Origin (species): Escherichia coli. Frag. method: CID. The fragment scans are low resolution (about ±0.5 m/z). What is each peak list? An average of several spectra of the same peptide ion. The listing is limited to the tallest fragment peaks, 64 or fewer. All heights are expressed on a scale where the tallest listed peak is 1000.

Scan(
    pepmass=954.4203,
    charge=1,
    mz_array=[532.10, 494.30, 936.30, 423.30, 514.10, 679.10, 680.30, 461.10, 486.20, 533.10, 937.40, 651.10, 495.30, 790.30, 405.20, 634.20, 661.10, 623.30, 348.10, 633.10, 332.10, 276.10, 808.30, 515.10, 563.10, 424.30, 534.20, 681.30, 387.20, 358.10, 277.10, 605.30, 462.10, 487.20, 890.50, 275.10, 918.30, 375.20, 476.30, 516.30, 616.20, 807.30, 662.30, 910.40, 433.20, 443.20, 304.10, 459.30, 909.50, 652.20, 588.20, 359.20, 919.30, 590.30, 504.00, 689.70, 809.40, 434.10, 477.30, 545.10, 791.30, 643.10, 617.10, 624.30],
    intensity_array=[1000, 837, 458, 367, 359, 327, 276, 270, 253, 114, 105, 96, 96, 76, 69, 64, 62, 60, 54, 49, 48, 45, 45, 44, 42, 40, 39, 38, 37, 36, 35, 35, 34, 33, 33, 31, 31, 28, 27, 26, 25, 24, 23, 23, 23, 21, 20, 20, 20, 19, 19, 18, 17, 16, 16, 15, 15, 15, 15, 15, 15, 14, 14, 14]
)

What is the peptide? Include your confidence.
Q[Gln->pyro-Glu]YGEAFEK (99%)

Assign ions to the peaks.
b5 532.10, y4 494.30, prec-H2O 936.30, y3 423.30, b5-H2O 514.10, b6 679.10, b4 461.10, b5 isotope 533.10, y4 isotope 495.30, b7-H2O 790.30, b5-H2O isotope 515.10, y3 isotope 424.30, b4 isotope 462.10, a3 304.10